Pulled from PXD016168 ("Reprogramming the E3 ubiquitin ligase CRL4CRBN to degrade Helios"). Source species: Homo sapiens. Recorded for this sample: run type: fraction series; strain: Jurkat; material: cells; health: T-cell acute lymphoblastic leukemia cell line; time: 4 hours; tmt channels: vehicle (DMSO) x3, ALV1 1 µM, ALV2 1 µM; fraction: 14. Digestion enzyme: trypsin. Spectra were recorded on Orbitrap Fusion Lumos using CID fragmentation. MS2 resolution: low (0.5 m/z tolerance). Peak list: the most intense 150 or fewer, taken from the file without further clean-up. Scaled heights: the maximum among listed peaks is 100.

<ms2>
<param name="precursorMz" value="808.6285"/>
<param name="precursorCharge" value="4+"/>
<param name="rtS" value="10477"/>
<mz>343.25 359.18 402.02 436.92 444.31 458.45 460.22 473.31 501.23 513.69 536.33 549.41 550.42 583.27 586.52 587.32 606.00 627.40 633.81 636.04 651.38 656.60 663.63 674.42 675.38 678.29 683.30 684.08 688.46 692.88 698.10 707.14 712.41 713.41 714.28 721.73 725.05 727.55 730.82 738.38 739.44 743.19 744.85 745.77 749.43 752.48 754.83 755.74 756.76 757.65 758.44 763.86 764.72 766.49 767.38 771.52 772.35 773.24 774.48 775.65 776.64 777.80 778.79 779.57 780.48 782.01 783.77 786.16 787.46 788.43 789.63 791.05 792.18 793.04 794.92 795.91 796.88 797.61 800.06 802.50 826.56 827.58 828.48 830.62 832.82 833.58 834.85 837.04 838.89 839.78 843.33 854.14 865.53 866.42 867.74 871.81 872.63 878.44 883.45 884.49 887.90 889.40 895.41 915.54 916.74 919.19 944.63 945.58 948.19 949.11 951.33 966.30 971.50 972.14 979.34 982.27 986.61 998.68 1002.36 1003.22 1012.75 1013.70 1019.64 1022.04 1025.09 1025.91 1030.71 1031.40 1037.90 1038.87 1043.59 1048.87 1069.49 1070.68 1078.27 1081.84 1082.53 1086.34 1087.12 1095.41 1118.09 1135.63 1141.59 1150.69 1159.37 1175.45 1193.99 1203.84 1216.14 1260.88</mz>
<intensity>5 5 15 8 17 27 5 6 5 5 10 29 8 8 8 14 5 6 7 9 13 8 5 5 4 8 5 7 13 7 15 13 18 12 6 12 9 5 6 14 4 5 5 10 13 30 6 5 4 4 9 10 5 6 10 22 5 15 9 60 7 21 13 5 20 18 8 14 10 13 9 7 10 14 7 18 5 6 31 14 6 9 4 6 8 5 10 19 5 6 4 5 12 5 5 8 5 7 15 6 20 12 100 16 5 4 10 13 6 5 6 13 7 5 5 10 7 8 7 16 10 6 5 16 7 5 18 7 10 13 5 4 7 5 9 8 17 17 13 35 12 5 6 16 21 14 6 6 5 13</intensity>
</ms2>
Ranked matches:
#1 (+229.16)-ITPFNLQEEM(+15.99)EEGHFDADGNYFLNR, high
Calculated monoisotopic mass: 3230.4818 Da | Precursor error: +1.0 ppm | Explained intensity: 14% | From protein: CD2 antigen cytoplasmic tail-binding protein 2 (CD2BP2, O95400) | Protein's organism: Homo sapiens | Order not shown by the fragments: P3-F4, E9-D16, A17-D18, F22-R25
Annotation:
343.25	b1
444.31	b2
549.41	y4
550.42	y4 M+1
688.46	b4
712.41	y5
802.50	b5
826.56	y6
883.45	y7
884.49	y7 M+1
915.54	b6
1030.71	y17++
1043.59	b7
1069.49	y9
1070.68	y9 M+1
1095.41	y18++
1260.88	b20++